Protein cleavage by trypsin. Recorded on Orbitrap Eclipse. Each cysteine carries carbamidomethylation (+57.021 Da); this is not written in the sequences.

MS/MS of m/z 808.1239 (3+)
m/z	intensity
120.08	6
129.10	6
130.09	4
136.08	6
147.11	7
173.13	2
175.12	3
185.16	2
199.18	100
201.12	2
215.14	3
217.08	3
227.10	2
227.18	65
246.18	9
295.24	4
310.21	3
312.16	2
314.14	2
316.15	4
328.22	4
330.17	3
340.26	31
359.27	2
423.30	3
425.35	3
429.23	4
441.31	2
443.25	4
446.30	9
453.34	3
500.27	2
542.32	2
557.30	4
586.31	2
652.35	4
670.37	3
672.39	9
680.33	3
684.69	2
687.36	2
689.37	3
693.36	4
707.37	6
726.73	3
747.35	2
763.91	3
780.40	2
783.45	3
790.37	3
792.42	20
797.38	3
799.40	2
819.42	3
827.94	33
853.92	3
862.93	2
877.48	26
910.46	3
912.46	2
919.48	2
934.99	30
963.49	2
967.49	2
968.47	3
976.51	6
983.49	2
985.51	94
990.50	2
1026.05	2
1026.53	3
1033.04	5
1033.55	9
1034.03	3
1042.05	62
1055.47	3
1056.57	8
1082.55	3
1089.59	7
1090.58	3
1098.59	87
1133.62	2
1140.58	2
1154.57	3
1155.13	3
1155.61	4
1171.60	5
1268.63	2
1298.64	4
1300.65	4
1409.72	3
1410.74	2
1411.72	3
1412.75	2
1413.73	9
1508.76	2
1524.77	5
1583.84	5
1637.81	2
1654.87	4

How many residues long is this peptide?
The peptide is 22 residues long.

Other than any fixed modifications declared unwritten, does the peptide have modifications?
No, nothing to report.

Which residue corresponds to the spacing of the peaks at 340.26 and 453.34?
The separation is 113.08, consistent with leucine or isoleucine (L/I) at residue mass 113.08.

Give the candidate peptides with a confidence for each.
LILLTDVAGILEDRNNPESLVK
ID confidence: 0.99

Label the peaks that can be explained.
129.10 [y1-H2O], 130.09 [y1-NH3], 147.11 [y1], 173.13 [SL-CO internal], 199.18 [a2], 201.12 [SL internal], 215.14 [y4-NH3++], 217.08 [TD internal], 227.10 [PE internal], 227.18 [b2], 246.18 [y2], 310.21 [LLT-H2O internal], 312.16 [LTD-H2O internal], 314.14 [PES internal], 316.15 [TDV internal], 328.22 [LLT internal], 330.17 [LTD internal], 340.26 [b3], 359.27 [y3], 425.35 [a4], 429.23 [LTDV internal], 441.31 [ILLT internal], 443.25 [LLTD internal], 446.30 [y4], 453.34 [b4], 672.39 [y6], 707.37 [y12++], 763.91 [y13++], 792.42 [y14++], 819.42 [y15-NH3++], 827.94 [y15++], 877.48 [y16++], 934.99 [y17++], 976.51 [y18-H2O++], 985.51 [y18++], 1033.04 [y19-H2O++], 1033.55 [y19-NH3++], 1042.05 [y19++], 1089.59 [y20-H2O++], 1098.59 [y20++], 1155.13 [y21++], 1171.60 [y10], 1300.65 [y11], 1413.73 [y12], 1583.84 [y14], 1654.87 [y15]

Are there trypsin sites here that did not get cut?
1 in total, after R14.

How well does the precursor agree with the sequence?
The theoretical m/z is 808.1232, which gives an error of +0.8 ppm.

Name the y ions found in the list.
y1, y2, y3, y4, y6, y10, y11, y12, y13, y14, y15, y16, y17, y18, y19, y20 and y21.

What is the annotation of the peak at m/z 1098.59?
Peak m/z 1098.59 -> y20++: the last 20 residues (LLTDVAGILEDRNNPESLVK), charge 2+.